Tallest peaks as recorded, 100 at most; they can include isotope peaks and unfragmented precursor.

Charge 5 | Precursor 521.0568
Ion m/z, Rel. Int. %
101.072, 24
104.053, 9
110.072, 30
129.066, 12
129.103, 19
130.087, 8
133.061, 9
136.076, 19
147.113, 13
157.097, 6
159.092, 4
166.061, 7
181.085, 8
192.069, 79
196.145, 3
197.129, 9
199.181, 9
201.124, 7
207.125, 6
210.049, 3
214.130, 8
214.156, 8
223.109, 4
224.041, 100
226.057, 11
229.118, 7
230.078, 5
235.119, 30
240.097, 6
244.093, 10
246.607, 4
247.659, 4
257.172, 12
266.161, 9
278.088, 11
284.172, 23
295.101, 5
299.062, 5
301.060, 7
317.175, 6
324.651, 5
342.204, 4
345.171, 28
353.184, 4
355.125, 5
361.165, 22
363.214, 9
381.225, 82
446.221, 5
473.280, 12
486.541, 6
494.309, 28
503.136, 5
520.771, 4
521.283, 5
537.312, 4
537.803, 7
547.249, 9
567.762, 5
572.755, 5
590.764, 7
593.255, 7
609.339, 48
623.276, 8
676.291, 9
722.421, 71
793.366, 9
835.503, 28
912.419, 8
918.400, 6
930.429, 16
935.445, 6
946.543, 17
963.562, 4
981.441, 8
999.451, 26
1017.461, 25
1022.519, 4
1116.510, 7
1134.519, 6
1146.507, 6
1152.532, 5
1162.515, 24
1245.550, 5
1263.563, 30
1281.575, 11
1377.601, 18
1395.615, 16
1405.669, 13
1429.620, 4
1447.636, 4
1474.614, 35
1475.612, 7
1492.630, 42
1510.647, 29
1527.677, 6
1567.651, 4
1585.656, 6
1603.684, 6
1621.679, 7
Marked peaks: y1 147.11 | y2 284.17 | y3 381.23 | y4 494.31 | y4(2+) 247.66 | y5 609.34 | y6 722.42 | y7 835.50 | y8 963.56 | b2 214.13 | b3 361.17 | b3(2+) 181.09 | b4(2+) 246.61 | b5 593.26 | b7 793.37 | b8 930.43 | b9 1017.46 | b10(2+) 590.76 | b11 1281.58 | b12 1395.62 | b13 1510.65 | y1-H2O 129.10 | y1-NH3 130.09 | y2-H2O 266.16 | y3-H2O 363.21 | y8-NH3 946.54 | y8-H2O(2+) 473.28 | y9-H2O(2+) 537.31 | y9-NH3(2+) 537.80 | b6-H2O 676.29 | b8-H2O 912.42 | b9-H2O 999.45 | b10-H2O 1162.52 | b11-H2O 1263.56 | b12-H2O 1377.60 | b13-H2O 1492.63 | b14-NH3 1621.68 | int. TV 201.12 | int. PH-CO 207.13 | int. LD 229.12 | int. ND 230.08 | int. PH 235.12 | int. DQ 244.09 | int. ILD 342.20 | Q immonium 101.07 | M immonium 104.05 | H immonium 110.07 | Y immonium 136.08
ID: RGM(ox)MTTVHSYTNDQQILDLPHK
Reliability: tentative, 60%
Alternatives: RGMM(ox)TTVHSYTNDQQILDLPHK (tentative, 40%)

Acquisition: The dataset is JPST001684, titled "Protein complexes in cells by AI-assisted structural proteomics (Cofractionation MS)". Sample organism: Bacillus subtilis subsp. subtilis str. 168. Recorded for this sample: strain: 168. The digest was prepared with trypsin. The data come from Q Exactive.